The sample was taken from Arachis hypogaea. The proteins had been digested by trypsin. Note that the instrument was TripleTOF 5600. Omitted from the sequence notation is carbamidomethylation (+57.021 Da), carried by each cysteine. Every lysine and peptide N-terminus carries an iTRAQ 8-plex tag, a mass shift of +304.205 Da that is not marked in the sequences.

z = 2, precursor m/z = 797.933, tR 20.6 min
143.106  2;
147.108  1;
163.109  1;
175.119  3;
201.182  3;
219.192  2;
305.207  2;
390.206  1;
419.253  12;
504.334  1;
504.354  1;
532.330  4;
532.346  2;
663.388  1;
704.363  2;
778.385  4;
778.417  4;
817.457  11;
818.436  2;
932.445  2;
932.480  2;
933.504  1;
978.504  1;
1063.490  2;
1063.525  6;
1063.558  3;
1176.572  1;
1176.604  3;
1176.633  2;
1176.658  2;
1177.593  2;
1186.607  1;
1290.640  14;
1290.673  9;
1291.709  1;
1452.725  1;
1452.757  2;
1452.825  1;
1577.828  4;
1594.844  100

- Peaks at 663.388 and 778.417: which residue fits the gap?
  Difference 115.029, in line with aspartate (D) (residue mass 115.027).

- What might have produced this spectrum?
  NIMDISQVSGAR [0.99]

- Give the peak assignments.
  175.119 y1
390.206 y4
419.253 b1
504.354 a2
532.346 b2
663.388 b3
704.363 y7
778.417 b4
817.457 y8
932.480 y9
978.504 b6
1063.525 y10
1176.604 y11
1594.844 p

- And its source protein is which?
  K Homology domain-containing protein (Ahy_A09g042730, A0A444XRP0), residues 278 to 289.

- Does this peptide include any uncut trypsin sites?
  None were missed.

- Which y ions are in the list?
  y1, y4, y7, y8, y9, y10 and y11.

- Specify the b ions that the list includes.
  b1, b2, b3, b4 and b6.